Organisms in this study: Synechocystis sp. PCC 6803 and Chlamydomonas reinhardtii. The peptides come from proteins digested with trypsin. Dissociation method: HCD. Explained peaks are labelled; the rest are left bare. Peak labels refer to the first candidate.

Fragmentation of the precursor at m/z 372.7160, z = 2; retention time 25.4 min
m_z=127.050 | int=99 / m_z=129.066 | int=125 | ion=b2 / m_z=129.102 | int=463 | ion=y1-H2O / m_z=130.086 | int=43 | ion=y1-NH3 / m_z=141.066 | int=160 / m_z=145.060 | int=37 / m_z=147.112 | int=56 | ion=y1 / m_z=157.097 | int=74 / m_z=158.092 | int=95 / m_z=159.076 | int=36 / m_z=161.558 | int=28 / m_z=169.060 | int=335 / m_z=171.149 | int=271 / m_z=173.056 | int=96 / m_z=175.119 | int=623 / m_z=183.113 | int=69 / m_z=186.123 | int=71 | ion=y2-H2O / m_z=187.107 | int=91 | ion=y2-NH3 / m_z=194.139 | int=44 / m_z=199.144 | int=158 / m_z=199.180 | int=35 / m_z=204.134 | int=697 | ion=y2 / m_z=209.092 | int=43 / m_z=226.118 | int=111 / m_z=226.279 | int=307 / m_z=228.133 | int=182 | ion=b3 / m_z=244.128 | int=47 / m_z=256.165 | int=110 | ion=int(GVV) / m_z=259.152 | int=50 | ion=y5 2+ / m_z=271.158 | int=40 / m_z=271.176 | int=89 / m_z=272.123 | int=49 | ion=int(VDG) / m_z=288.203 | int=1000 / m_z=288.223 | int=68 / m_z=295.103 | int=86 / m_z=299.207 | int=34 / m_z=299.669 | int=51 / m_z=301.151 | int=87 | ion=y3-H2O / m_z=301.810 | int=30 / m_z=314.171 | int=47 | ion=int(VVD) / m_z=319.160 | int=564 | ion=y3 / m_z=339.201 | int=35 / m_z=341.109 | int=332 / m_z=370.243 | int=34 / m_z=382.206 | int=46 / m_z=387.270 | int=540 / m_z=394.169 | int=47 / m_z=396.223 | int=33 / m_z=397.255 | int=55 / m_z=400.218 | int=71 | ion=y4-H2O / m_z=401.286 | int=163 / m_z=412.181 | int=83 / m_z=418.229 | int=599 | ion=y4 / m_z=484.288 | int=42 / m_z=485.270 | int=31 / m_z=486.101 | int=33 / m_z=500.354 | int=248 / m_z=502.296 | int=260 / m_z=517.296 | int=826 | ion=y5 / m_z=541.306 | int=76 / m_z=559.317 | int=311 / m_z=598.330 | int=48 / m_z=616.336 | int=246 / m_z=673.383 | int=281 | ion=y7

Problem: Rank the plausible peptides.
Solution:
- AGVVVDGK 0.99